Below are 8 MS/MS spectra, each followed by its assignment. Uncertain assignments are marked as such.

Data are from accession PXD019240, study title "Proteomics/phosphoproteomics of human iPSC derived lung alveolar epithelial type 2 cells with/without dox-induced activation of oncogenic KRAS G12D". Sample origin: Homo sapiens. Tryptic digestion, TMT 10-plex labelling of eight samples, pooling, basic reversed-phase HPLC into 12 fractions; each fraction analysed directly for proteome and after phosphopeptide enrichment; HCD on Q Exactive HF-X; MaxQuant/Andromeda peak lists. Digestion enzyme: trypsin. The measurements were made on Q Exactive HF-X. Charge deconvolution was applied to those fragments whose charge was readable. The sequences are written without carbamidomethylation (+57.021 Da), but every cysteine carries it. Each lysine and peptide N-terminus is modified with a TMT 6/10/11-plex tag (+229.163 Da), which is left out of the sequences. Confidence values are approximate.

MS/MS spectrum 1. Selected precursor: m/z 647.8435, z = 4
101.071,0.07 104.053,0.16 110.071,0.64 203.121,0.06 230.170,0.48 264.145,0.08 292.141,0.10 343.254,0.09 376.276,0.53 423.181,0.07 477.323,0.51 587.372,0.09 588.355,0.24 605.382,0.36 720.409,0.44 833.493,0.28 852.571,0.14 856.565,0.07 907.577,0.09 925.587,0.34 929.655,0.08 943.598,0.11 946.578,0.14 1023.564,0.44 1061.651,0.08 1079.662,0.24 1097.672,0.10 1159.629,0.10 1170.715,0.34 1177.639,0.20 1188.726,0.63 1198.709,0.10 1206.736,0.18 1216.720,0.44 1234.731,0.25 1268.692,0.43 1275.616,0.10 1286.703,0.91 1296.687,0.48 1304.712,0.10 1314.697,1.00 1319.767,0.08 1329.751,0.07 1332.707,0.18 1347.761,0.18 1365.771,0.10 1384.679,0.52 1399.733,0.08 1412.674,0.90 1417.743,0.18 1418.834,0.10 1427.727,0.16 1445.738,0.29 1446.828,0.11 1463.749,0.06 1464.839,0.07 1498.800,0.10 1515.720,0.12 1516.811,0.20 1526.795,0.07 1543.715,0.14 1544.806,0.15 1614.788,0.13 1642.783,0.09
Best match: IS(ph)SKS(ph)PGHMVILDQTK (weak); alternatively ISS(ph)KS(ph)PGHMVILDQTK (very weak)
Identified fragments (top candidate):
101.071,0.07 [Imm-Q] 104.053,0.16 [Imm-M] 110.071,0.64 [Imm-H] 203.121,0.06 [n/a] 230.170,0.48 [cleaved tag] 264.145,0.08 [n/a] 292.141,0.10 [PGH internal] 343.254,0.09 [b1] 376.276,0.53 [y1] 423.181,0.07 [PGHM internal] 477.323,0.51 [y2] 587.372,0.09 [y3-H2O] 588.355,0.24 [y3-NH3] 605.382,0.36 [y3] 720.409,0.44 [y4] 833.493,0.28 [y5] 852.571,0.14 [n/a] 856.565,0.07 [b4-H3PO4] 907.577,0.09 [n/a] 925.587,0.34 [n/a] 929.655,0.08 [n/a] 943.598,0.11 [n/a] 946.578,0.14 [y6] 1023.564,0.44 [b5-H3PO4] 1061.651,0.08 [n/a] 1079.662,0.24 [n/a] 1097.672,0.10 [n/a] 1159.629,0.10 [n/a] 1170.715,0.34 [n/a] 1177.639,0.20 [b7-H3PO4] 1188.726,0.63 [n/a] 1198.709,0.10 [n/a] 1206.736,0.18 [n/a] 1216.720,0.44 [n/a] 1234.731,0.25 [n/a] 1268.692,0.43 [n/a] 1275.616,0.10 [b7] 1286.703,0.91 [n/a] 1296.687,0.48 [n/a] 1304.712,0.10 [n/a] 1314.697,1.00 [b8-H3PO4] 1319.767,0.08 [n/a] 1329.751,0.07 [n/a] 1332.707,0.18 [n/a] 1347.761,0.18 [n/a] 1365.771,0.10 [n/a] 1384.679,0.52 [a8] 1399.733,0.08 [n/a] 1412.674,0.90 [b8] 1417.743,0.18 [n/a] 1418.834,0.10 [n/a] 1427.727,0.16 [n/a] 1445.738,0.29 [b9-H3PO4] 1446.828,0.11 [n/a] 1463.749,0.06 [n/a] 1464.839,0.07 [n/a] 1498.800,0.10 [n/a] 1515.720,0.12 [a9] 1516.811,0.20 [n/a] 1526.795,0.07 [n/a] 1543.715,0.14 [b9] 1544.806,0.15 [b10-H3PO4] 1614.788,0.13 [a10] 1642.783,0.09 [b10]

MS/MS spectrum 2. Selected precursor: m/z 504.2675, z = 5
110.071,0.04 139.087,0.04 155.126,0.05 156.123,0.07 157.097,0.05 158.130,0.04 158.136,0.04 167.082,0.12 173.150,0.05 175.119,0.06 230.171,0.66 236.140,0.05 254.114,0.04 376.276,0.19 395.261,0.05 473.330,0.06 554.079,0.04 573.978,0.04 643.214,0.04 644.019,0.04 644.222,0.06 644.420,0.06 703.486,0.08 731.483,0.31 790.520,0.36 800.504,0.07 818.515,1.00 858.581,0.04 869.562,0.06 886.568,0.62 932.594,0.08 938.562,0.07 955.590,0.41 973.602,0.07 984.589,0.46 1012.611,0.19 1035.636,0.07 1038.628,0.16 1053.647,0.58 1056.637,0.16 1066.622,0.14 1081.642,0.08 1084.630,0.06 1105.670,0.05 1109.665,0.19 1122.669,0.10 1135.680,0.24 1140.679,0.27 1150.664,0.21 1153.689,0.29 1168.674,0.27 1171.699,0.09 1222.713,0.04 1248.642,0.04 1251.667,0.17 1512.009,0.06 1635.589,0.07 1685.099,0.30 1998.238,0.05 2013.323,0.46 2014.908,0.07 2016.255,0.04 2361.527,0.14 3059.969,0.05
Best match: SGKSPS(ph)PSPTS(ph)PGSLRK (weak); alternatively SGKSPSPS(ph)PTS(ph)PGSLRK (very weak); alternatively SGKSPS(ph)PSPT(ph)SPGSLRK (very weak); alternatively SGKSPSPS(ph)PT(ph)SPGSLRK (very weak)
Identified fragments (top candidate):
110.071,0.04 [n/a] 139.087,0.04 [n/a] 155.126,0.05 [n/a] 156.123,0.07 [n/a] 157.097,0.05 [n/a] 158.130,0.04 [n/a] 158.136,0.04 [n/a] 167.082,0.12 [n/a] 173.150,0.05 [n/a] 175.119,0.06 [n/a] 230.171,0.66 [cleaved tag] 236.140,0.05 [n/a] 254.114,0.04 [n/a] 376.276,0.19 [y1] 395.261,0.05 [y5(2+)] 473.330,0.06 [n/a] 554.079,0.04 [n/a] 573.978,0.04 [n/a] 643.214,0.04 [n/a] 644.019,0.04 [n/a] 644.222,0.06 [n/a] 644.420,0.06 [n/a] 703.486,0.08 [a3] 731.483,0.31 [b3] 790.520,0.36 [a4] 800.504,0.07 [b4-H2O] 818.515,1.00 [b4] 858.581,0.04 [n/a] 869.562,0.06 [n/a] 886.568,0.62 [y6] 932.594,0.08 [n/a] 938.562,0.07 [n/a] 955.590,0.41 [y7-H3PO4] 973.602,0.07 [n/a] 984.589,0.46 [b6-H3PO4] 1012.611,0.19 [n/a] 1035.636,0.07 [n/a] 1038.628,0.16 [n/a] 1053.647,0.58 [n/a] 1056.637,0.16 [y8-H3PO4] 1066.622,0.14 [n/a] 1081.642,0.08 [b7-H3PO4] 1084.630,0.06 [n/a] 1105.670,0.05 [n/a] 1109.665,0.19 [n/a] 1122.669,0.10 [n/a] 1135.680,0.24 [n/a] 1140.679,0.27 [n/a] 1150.664,0.21 [n/a] 1153.689,0.29 [y9-H3PO4] 1168.674,0.27 [b8-H3PO4] 1171.699,0.09 [n/a] 1222.713,0.04 [n/a] 1248.642,0.04 [b8-H2O] 1251.667,0.17 [y9] 1512.009,0.06 [n/a] 1635.589,0.07 [n/a] 1685.099,0.30 [n/a] 1998.238,0.05 [n/a] 2013.323,0.46 [n/a] 2014.908,0.07 [n/a] 2016.255,0.04 [n/a] 2361.527,0.14 [n/a] 3059.969,0.05 [n/a]

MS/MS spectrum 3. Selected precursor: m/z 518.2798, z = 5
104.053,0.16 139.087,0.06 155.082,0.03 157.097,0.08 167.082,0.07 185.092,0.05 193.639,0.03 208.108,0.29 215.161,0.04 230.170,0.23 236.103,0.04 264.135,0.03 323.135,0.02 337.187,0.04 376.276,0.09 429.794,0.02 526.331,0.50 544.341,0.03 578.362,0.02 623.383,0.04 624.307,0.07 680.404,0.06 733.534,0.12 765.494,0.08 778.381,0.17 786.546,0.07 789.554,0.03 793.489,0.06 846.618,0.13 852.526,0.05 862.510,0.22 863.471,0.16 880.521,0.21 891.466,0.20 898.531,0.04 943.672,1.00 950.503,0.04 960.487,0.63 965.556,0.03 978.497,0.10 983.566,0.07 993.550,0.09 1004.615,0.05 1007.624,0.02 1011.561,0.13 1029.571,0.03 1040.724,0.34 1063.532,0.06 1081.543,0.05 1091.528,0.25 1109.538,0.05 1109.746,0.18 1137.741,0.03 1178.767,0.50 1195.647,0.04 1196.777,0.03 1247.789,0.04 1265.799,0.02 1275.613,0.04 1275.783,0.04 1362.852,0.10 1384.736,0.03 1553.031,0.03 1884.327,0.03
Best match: RAS(ph)PGLSMPSSS(ph)PPIKK (strong); alternatively RAS(ph)PGLSMPSS(ph)SPPIKK (very weak)
Precursor mass error: +0.5 ppm; Cleavages seen: 11 of 16
Identified fragments (top candidate):
104.053,0.16 [Imm-M] 139.087,0.06 [n/a] 155.082,0.03 [PG internal] 157.097,0.08 [PS-CO internal] 167.082,0.07 [PS-H2O internal] 185.092,0.05 [PS internal] 193.639,0.03 [b1(2+)] 208.108,0.29 [n/a] 215.161,0.04 [n/a] 230.170,0.23 [cleaved tag] 236.103,0.04 [n/a] 264.135,0.03 [n/a] 323.135,0.02 [n/a] 337.187,0.04 [n/a] 376.276,0.09 [y1] 429.794,0.02 [n/a] 526.331,0.50 [b3-H3PO4] 544.341,0.03 [n/a] 578.362,0.02 [n/a] 623.383,0.04 [b4-H3PO4] 624.307,0.07 [b3] 680.404,0.06 [b5-H3PO4] 733.534,0.12 [y2] 765.494,0.08 [n/a] 778.381,0.17 [b5] 786.546,0.07 [n/a] 789.554,0.03 [n/a] 793.489,0.06 [b6-H3PO4] 846.618,0.13 [y3] 852.526,0.05 [n/a] 862.510,0.22 [n/a] 863.471,0.16 [a6] 880.521,0.21 [b7-H3PO4] 891.466,0.20 [b6] 898.531,0.04 [n/a] 943.672,1.00 [y4] 950.503,0.04 [a7] 960.487,0.63 [b7-H2O] 965.556,0.03 [n/a] 978.497,0.10 [b7] 983.566,0.07 [n/a] 993.550,0.09 [n/a] 1004.615,0.05 [n/a] 1007.624,0.02 [n/a] 1011.561,0.13 [b8-H3PO4] 1029.571,0.03 [n/a] 1040.724,0.34 [y5] 1063.532,0.06 [n/a] 1081.543,0.05 [a8] 1091.528,0.25 [b8-H2O] 1109.538,0.05 [b8] 1109.746,0.18 [y6-H3PO4] 1137.741,0.03 [n/a] 1178.767,0.50 [n/a] 1195.647,0.04 [b10-H3PO4] 1196.777,0.03 [y7-H3PO4] 1247.789,0.04 [n/a] 1265.799,0.02 [n/a] 1275.613,0.04 [b10-H2O] 1275.783,0.04 [n/a] 1362.852,0.10 [n/a] 1384.736,0.03 [n/a] 1553.031,0.03 [n/a] 1884.327,0.03 [n/a]

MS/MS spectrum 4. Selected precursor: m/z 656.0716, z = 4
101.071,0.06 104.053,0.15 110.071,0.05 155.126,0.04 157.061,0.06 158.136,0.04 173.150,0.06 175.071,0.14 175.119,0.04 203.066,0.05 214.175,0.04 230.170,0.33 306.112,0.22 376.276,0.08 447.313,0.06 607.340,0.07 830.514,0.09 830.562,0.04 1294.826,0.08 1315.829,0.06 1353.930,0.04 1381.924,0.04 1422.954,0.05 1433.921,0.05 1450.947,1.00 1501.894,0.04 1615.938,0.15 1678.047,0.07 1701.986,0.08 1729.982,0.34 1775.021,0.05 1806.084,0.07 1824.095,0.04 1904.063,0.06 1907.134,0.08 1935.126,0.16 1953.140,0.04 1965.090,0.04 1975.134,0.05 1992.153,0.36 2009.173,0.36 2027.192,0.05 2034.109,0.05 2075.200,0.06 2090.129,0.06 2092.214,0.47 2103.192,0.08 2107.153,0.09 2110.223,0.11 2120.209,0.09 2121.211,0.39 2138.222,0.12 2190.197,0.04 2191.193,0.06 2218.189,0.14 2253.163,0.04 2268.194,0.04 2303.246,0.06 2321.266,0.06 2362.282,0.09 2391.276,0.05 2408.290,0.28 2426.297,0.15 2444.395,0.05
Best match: SKRPPKS(ph)PEEEGQMS(ph)S (moderate); alternatively SKRPPKS(ph)PEEEGQMSS(ph) (very weak)
Identified fragments (top candidate):
101.071,0.06 [Imm-Q] 104.053,0.15 [Imm-M] 110.071,0.05 [n/a] 155.126,0.04 [n/a] 157.061,0.06 [n/a] 158.136,0.04 [n/a] 173.150,0.06 [n/a] 175.071,0.14 [y2-H3PO4] 175.119,0.04 [n/a] 203.066,0.05 [n/a] 214.175,0.04 [n/a] 230.170,0.33 [cleaved tag] 306.112,0.22 [y3-H3PO4] 376.276,0.08 [n/a] 447.313,0.06 [n/a] 607.340,0.07 [n/a] 830.514,0.09 [n/a] 830.562,0.04 [b3] 1294.826,0.08 [n/a] 1315.829,0.06 [n/a] 1353.930,0.04 [a6] 1381.924,0.04 [b6] 1422.954,0.05 [n/a] 1433.921,0.05 [n/a] 1450.947,1.00 [b7-H3PO4] 1501.894,0.04 [n/a] 1615.938,0.15 [n/a] 1678.047,0.07 [n/a] 1701.986,0.08 [n/a] 1729.982,0.34 [n/a] 1775.021,0.05 [b9] 1806.084,0.07 [b10-H3PO4] 1824.095,0.04 [n/a] 1904.063,0.06 [b10] 1907.134,0.08 [n/a] 1935.126,0.16 [b11-H3PO4] 1953.140,0.04 [n/a] 1965.090,0.04 [n/a] 1975.134,0.05 [n/a] 1992.153,0.36 [b12-H3PO4] 2009.173,0.36 [n/a] 2027.192,0.05 [n/a] 2034.109,0.05 [n/a] 2075.200,0.06 [n/a] 2090.129,0.06 [b12] 2092.214,0.47 [n/a] 2103.192,0.08 [n/a] 2107.153,0.09 [n/a] 2110.223,0.11 [n/a] 2120.209,0.09 [b13-H3PO4] 2121.211,0.39 [n/a] 2138.222,0.12 [n/a] 2190.197,0.04 [a13] 2191.193,0.06 [a13+i] 2218.189,0.14 [b13] 2253.163,0.04 [n/a] 2268.194,0.04 [n/a] 2303.246,0.06 [n/a] 2321.266,0.06 [n/a] 2362.282,0.09 [n/a] 2391.276,0.05 [n/a] 2408.290,0.28 [n/a] 2426.297,0.15 [n/a] 2444.395,0.05 [n/a]

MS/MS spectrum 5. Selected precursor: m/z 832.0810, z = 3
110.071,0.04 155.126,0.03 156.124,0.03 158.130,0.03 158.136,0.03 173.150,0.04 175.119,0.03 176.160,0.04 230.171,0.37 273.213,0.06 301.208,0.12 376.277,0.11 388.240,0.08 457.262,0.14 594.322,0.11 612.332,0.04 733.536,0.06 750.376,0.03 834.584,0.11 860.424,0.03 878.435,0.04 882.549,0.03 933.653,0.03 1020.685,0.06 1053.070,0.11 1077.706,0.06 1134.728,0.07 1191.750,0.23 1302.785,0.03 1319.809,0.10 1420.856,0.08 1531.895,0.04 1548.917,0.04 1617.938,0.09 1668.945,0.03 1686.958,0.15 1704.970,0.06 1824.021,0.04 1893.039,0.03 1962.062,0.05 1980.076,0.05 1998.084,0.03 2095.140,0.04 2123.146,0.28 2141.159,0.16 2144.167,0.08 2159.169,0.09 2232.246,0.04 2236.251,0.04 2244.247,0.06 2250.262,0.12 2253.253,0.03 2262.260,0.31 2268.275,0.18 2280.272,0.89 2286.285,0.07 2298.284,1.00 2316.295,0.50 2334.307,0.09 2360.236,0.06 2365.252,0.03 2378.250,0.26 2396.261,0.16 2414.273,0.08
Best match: ASSHS(ph)S(ph)QTQGGGSVTKK (weak); alternatively ASS(ph)HSS(ph)QTQGGGSVTKK (very weak); alternatively ASS(ph)HS(ph)SQTQGGGSVTKK (very weak)
Identified fragments (top candidate):
110.071,0.04 [Imm-H] 155.126,0.03 [n/a] 156.124,0.03 [n/a] 158.130,0.03 [n/a] 158.136,0.03 [n/a] 173.150,0.04 [n/a] 175.119,0.03 [n/a] 176.160,0.04 [n/a] 230.171,0.37 [cleaved tag] 273.213,0.06 [a1] 301.208,0.12 [b1] 376.277,0.11 [y1] 388.240,0.08 [b2] 457.262,0.14 [b3-H2O] 594.322,0.11 [b4-H2O] 612.332,0.04 [b4] 733.536,0.06 [y2] 750.376,0.03 [n/a] 834.584,0.11 [y3] 860.424,0.03 [n/a] 878.435,0.04 [n/a] 882.549,0.03 [n/a] 933.653,0.03 [y4] 1020.685,0.06 [y5] 1053.070,0.11 [n/a] 1077.706,0.06 [y6] 1134.728,0.07 [y7] 1191.750,0.23 [y8] 1302.785,0.03 [y9-NH3] 1319.809,0.10 [y9] 1420.856,0.08 [y10] 1531.895,0.04 [y11-NH3] 1548.917,0.04 [y11] 1617.938,0.09 [y12-H3PO4] 1668.945,0.03 [n/a] 1686.958,0.15 [n/a] 1704.970,0.06 [n/a] 1824.021,0.04 [n/a] 1893.039,0.03 [n/a] 1962.062,0.05 [n/a] 1980.076,0.05 [n/a] 1998.084,0.03 [n/a] 2095.140,0.04 [n/a] 2123.146,0.28 [n/a] 2141.159,0.16 [n/a] 2144.167,0.08 [n/a] 2159.169,0.09 [n/a] 2232.246,0.04 [n/a] 2236.251,0.04 [n/a] 2244.247,0.06 [n/a] 2250.262,0.12 [n/a] 2253.253,0.03 [n/a] 2262.260,0.31 [n/a] 2268.275,0.18 [n/a] 2280.272,0.89 [n/a] 2286.285,0.07 [n/a] 2298.284,1.00 [n/a] 2316.295,0.50 [n/a] 2334.307,0.09 [n/a] 2360.236,0.06 [n/a] 2365.252,0.03 [n/a] 2378.250,0.26 [n/a] 2396.261,0.16 [n/a] 2414.273,0.08 [n/a]

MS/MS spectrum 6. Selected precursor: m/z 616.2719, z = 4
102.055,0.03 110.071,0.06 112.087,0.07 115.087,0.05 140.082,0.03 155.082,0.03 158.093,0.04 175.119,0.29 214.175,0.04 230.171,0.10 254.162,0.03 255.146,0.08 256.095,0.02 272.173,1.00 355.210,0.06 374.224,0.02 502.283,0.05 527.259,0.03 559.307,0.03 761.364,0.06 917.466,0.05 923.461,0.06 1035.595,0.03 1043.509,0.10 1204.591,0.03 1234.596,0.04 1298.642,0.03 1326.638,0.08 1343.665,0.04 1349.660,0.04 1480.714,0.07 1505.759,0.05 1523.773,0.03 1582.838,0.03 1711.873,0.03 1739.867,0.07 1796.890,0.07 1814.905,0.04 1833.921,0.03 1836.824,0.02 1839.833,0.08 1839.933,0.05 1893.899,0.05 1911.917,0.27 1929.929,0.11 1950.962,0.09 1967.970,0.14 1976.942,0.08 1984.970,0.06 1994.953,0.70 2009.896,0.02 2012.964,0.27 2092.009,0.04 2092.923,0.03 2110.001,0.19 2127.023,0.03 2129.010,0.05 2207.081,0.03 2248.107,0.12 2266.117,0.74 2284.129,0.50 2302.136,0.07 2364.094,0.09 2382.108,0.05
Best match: SGQGSDRGS(ph)GSRPGIEGDT(ph)PR (weak); alternatively SGQGSDRGSGS(ph)RPGIEGDT(ph)PR (weak)
Identified fragments (top candidate):
102.055,0.03 [Imm-E] 110.071,0.06 [n/a] 112.087,0.07 [Imm-R-NH3] 115.087,0.05 [n/a] 140.082,0.03 [n/a] 155.082,0.03 [n/a] 158.093,0.04 [y1-NH3] 175.119,0.29 [y1] 214.175,0.04 [n/a] 230.171,0.10 [cleaved tag] 254.162,0.03 [y2-H2O] 255.146,0.08 [y2-NH3] 256.095,0.02 [n/a] 272.173,1.00 [y2] 355.210,0.06 [y3-H3PO4] 374.224,0.02 [b2] 502.283,0.05 [b3] 527.259,0.03 [y5-H3PO4] 559.307,0.03 [b4] 761.364,0.06 [b6] 917.466,0.05 [b7] 923.461,0.06 [y9-H3PO4] 1035.595,0.03 [n/a] 1043.509,0.10 [b9-H3PO4] 1204.591,0.03 [n/a] 1234.596,0.04 [n/a] 1298.642,0.03 [n/a] 1326.638,0.08 [n/a] 1343.665,0.04 [b12-H3PO4] 1349.660,0.04 [n/a] 1480.714,0.07 [n/a] 1505.759,0.05 [n/a] 1523.773,0.03 [n/a] 1582.838,0.03 [n/a] 1711.873,0.03 [n/a] 1739.867,0.07 [b16-H3PO4] 1796.890,0.07 [b17-H3PO4] 1814.905,0.04 [n/a] 1833.921,0.03 [n/a] 1836.824,0.02 [n/a] 1839.833,0.08 [n/a] 1839.933,0.05 [n/a] 1893.899,0.05 [n/a] 1911.917,0.27 [b18-H3PO4] 1929.929,0.11 [n/a] 1950.962,0.09 [n/a] 1967.970,0.14 [n/a] 1976.942,0.08 [n/a] 1984.970,0.06 [n/a] 1994.953,0.70 [n/a] 2009.896,0.02 [b18] 2012.964,0.27 [n/a] 2092.009,0.04 [n/a] 2092.923,0.03 [b19-H3PO4] 2110.001,0.19 [n/a] 2127.023,0.03 [n/a] 2129.010,0.05 [n/a] 2207.081,0.03 [n/a] 2248.107,0.12 [n/a] 2266.117,0.74 [n/a] 2284.129,0.50 [n/a] 2302.136,0.07 [n/a] 2364.094,0.09 [n/a] 2382.108,0.05 [n/a]

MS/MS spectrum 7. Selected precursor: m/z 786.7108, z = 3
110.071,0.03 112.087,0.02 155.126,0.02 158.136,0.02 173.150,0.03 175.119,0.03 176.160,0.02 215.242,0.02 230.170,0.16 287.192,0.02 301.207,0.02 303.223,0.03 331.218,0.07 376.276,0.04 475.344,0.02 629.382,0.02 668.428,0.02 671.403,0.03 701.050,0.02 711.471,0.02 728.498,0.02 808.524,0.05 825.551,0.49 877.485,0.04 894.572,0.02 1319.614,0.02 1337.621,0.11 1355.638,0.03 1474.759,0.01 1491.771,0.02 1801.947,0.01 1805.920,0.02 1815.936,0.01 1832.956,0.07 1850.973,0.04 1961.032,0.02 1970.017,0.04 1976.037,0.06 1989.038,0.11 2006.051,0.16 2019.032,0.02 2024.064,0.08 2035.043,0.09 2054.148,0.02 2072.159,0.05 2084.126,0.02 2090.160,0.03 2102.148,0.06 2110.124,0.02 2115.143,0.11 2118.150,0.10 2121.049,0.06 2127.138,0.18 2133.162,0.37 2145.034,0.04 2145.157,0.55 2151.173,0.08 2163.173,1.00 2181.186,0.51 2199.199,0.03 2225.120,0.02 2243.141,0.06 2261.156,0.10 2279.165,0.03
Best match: TPSRHS(ph)CSGSS(ph)PPRVK (very weak); alternatively TPSRHSCS(ph)GSS(ph)PPRVK (very weak); alternatively TPSRHSCSGS(ph)S(ph)PPRVK (very weak)
Identified fragments (top candidate):
110.071,0.03 [Imm-H] 112.087,0.02 [Imm-R-NH3] 155.126,0.02 [n/a] 158.136,0.02 [n/a] 173.150,0.03 [n/a] 175.119,0.03 [n/a] 176.160,0.02 [n/a] 215.242,0.02 [n/a] 230.170,0.16 [cleaved tag] 287.192,0.02 [n/a] 301.207,0.02 [n/a] 303.223,0.03 [a1] 331.218,0.07 [b1] 376.276,0.04 [y1] 475.344,0.02 [y2] 629.382,0.02 [n/a] 668.428,0.02 [n/a] 671.403,0.03 [b4] 701.050,0.02 [n/a] 711.471,0.02 [y4-NH3] 728.498,0.02 [y4] 808.524,0.05 [y5-NH3] 825.551,0.49 [y5] 877.485,0.04 [b6-H3PO4] 894.572,0.02 [y6-H3PO4] 1319.614,0.02 [n/a] 1337.621,0.11 [n/a] 1355.638,0.03 [n/a] 1474.759,0.01 [n/a] 1491.771,0.02 [n/a] 1801.947,0.01 [n/a] 1805.920,0.02 [n/a] 1815.936,0.01 [n/a] 1832.956,0.07 [n/a] 1850.973,0.04 [n/a] 1961.032,0.02 [n/a] 1970.017,0.04 [n/a] 1976.037,0.06 [n/a] 1989.038,0.11 [n/a] 2006.051,0.16 [n/a] 2019.032,0.02 [n/a] 2024.064,0.08 [n/a] 2035.043,0.09 [n/a] 2054.148,0.02 [n/a] 2072.159,0.05 [n/a] 2084.126,0.02 [n/a] 2090.160,0.03 [n/a] 2102.148,0.06 [n/a] 2110.124,0.02 [n/a] 2115.143,0.11 [n/a] 2118.150,0.10 [n/a] 2121.049,0.06 [n/a] 2127.138,0.18 [n/a] 2133.162,0.37 [n/a] 2145.034,0.04 [n/a] 2145.157,0.55 [n/a] 2151.173,0.08 [n/a] 2163.173,1.00 [n/a] 2181.186,0.51 [n/a] 2199.199,0.03 [n/a] 2225.120,0.02 [n/a] 2243.141,0.06 [n/a] 2261.156,0.10 [n/a] 2279.165,0.03 [n/a]

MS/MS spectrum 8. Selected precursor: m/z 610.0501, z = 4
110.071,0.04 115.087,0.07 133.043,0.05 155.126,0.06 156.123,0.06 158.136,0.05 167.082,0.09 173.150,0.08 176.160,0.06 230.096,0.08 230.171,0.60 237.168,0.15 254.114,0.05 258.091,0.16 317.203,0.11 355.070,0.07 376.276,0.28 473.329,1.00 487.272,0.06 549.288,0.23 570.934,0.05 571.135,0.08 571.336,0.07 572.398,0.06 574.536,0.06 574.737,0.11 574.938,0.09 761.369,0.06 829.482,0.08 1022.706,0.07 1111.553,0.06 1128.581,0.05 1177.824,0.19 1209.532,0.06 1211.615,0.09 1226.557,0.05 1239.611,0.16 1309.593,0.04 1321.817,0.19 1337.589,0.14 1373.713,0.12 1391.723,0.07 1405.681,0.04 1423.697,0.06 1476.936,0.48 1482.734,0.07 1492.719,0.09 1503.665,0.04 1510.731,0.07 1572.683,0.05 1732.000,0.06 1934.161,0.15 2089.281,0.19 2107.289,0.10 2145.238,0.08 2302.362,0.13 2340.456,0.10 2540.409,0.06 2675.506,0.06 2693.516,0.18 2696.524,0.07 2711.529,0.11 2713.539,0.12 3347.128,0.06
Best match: STS(ph)GPRPGCQPSSPCVPK (weak); alternatively ST(ph)SGPRPGCQPSSPCVPK (weak)
Identified fragments (top candidate):
110.071,0.04 [n/a] 115.087,0.07 [n/a] 133.043,0.05 [Imm-C(cam)] 155.126,0.06 [n/a] 156.123,0.06 [n/a] 158.136,0.05 [n/a] 167.082,0.09 [n/a] 173.150,0.08 [n/a] 176.160,0.06 [n/a] 230.096,0.08 [n/a] 230.171,0.60 [cleaved tag] 237.168,0.15 [y2(2+)] 254.114,0.05 [n/a] 258.091,0.16 [n/a] 317.203,0.11 [b1] 355.070,0.07 [n/a] 376.276,0.28 [y1] 473.329,1.00 [y2] 487.272,0.06 [b3-H3PO4] 549.288,0.23 [n/a] 570.934,0.05 [n/a] 571.135,0.08 [n/a] 571.336,0.07 [n/a] 572.398,0.06 [y3] 574.536,0.06 [n/a] 574.737,0.11 [n/a] 574.938,0.09 [n/a] 761.369,0.06 [n/a] 829.482,0.08 [y5] 1022.706,0.07 [n/a] 1111.553,0.06 [b9-H3PO4] 1128.581,0.05 [n/a] 1177.824,0.19 [n/a] 1209.532,0.06 [b9] 1211.615,0.09 [n/a] 1226.557,0.05 [n/a] 1239.611,0.16 [b10-H3PO4] 1309.593,0.04 [a10] 1321.817,0.19 [n/a] 1337.589,0.14 [b10] 1373.713,0.12 [n/a] 1391.723,0.07 [n/a] 1405.681,0.04 [n/a] 1423.697,0.06 [b12-H3PO4] 1476.936,0.48 [n/a] 1482.734,0.07 [n/a] 1492.719,0.09 [n/a] 1503.665,0.04 [b12-H2O] 1510.731,0.07 [b13-H3PO4] 1572.683,0.05 [n/a] 1732.000,0.06 [n/a] 1934.161,0.15 [n/a] 2089.281,0.19 [n/a] 2107.289,0.10 [n/a] 2145.238,0.08 [n/a] 2302.362,0.13 [n/a] 2340.456,0.10 [n/a] 2540.409,0.06 [n/a] 2675.506,0.06 [n/a] 2693.516,0.18 [n/a] 2696.524,0.07 [n/a] 2711.529,0.11 [n/a] 2713.539,0.12 [n/a] 3347.128,0.06 [n/a]